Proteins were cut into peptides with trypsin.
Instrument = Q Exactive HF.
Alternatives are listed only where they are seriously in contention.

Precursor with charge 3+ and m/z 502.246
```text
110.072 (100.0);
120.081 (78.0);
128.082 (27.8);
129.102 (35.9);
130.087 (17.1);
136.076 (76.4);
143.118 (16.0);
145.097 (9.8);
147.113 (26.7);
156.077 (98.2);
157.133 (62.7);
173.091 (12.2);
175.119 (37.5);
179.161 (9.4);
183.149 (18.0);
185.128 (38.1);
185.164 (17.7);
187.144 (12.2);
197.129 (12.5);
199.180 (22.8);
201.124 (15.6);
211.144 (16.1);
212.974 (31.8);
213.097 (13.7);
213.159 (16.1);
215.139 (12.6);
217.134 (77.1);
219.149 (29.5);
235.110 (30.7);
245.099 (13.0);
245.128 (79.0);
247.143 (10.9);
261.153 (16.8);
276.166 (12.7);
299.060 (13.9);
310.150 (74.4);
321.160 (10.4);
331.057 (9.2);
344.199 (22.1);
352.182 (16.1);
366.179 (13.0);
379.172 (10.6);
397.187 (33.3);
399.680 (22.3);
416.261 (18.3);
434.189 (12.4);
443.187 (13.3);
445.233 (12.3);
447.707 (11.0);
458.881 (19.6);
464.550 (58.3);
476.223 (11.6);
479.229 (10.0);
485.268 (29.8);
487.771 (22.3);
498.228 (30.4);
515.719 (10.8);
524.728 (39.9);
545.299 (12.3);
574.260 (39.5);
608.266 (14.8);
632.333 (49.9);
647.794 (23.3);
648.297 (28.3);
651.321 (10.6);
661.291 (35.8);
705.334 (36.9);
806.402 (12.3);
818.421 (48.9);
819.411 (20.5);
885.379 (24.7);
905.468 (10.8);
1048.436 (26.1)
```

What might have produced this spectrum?
IPFVYSHYTSPGH, secure, 99%

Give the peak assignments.
y1: 156.077
y2: 213.097
y3: 310.150
y4: 397.187
y5: 498.228
y6: 661.291
y7++: 399.680
y8: 885.379
y9: 1048.436
y9++: 524.728
y10++: 574.260
y11++: 647.794
y12+++: 464.550
b2: 211.144
y4-H2O: 379.172
y8-H2O++: 434.189
y9-H2O++: 515.719
a2: 183.149
immonium H: 110.072
immonium F: 120.081
immonium Y: 136.076
y11++ isotope: 648.297